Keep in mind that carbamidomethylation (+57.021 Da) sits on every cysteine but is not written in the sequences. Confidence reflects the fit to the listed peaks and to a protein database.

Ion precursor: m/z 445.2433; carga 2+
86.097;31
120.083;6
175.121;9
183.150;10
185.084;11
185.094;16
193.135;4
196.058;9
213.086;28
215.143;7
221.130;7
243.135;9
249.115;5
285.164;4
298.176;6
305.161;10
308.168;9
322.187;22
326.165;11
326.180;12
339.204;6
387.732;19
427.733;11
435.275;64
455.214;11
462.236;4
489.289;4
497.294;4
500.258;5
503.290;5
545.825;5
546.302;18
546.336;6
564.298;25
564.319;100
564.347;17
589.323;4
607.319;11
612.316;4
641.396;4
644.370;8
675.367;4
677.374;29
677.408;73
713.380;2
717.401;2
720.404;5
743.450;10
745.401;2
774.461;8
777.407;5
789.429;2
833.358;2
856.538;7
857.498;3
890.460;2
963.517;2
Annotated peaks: 86.10 = Imm-L/I, 120.08 = Imm-F, 175.12 = y1, 185.09 = a2, 213.09 = b2, 243.14 = internal-LE, 298.18 = a3, 305.16 = y2-NH3, 308.17 = b3-H2O, 322.19 = y2, 326.17 = b3, 339.20 = y5^2, 387.73 = y6^2, 435.28 = y3, 455.21 = b4, 503.29 = internal-LELF, 546.30 = y4-H2O, 564.32 = y4, 677.41 = y5, 774.46 = y6
Ranking: {"DPLELFR": "secure"}
Modified residues: none
Formula: C41H64N10O12
Calculated mass: 888.4705 Da
Mass error: +1.7 ppm
Explained intensity: 64%
Backbone bonds with an ion: 6 of 6
From protein: 26S proteasome non-ATPase regulatory subunit 5 (PSMD5, Q16401)
Protein positions: 394-400
Precursor neutral mass: 888.472 Da
Stretches of unproven order: none

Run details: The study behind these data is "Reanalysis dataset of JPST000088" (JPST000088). Biological source: Homo sapiens. The protein sample was treated with trypsin for digestion. Mass spectrometer: TripleTOF 5600.